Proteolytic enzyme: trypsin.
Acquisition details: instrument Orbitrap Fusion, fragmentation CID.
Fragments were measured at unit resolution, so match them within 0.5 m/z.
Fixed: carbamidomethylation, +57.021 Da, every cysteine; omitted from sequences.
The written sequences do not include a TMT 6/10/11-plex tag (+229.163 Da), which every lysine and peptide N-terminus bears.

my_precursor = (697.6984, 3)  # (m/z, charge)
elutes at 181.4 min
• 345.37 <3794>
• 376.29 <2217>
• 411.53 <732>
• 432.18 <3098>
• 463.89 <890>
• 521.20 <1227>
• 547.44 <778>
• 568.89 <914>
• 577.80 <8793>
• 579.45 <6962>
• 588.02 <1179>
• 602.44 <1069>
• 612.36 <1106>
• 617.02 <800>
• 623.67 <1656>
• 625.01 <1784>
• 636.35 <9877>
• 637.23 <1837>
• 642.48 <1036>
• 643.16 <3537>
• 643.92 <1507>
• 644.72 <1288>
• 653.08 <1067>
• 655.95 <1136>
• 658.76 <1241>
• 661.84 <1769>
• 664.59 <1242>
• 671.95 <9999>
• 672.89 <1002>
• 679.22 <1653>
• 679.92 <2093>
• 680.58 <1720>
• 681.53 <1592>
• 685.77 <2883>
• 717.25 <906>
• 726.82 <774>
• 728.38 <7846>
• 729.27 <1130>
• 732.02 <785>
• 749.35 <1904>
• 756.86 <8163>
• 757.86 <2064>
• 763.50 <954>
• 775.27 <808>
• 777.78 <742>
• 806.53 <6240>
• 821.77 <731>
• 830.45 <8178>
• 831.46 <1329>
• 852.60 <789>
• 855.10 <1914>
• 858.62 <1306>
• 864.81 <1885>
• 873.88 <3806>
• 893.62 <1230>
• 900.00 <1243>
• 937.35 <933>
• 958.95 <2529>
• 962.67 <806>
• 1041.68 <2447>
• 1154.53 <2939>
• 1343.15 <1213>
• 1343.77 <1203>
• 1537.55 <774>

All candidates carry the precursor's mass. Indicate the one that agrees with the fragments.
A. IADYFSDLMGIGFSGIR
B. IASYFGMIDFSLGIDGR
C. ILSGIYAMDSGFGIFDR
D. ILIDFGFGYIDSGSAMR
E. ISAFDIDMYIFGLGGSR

Best fit: A

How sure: 0.99
Annotated peaks:
345.37: y3
432.18: y4
579.45: y5
636.35: y6
749.35: y7
806.53: y8
937.35: y9
1041.68: b7
1154.53: b8
577.80: b8(2+)
643.16: b9(2+)
671.95: b10(2+)
728.38: b11(2+)
756.86: b12(2+)
830.45: b13(2+)
873.88: b14(2+)
958.95: b16(2+)
568.89: b8-18(2+)
893.62: b15-18(2+)
637.23: y6+i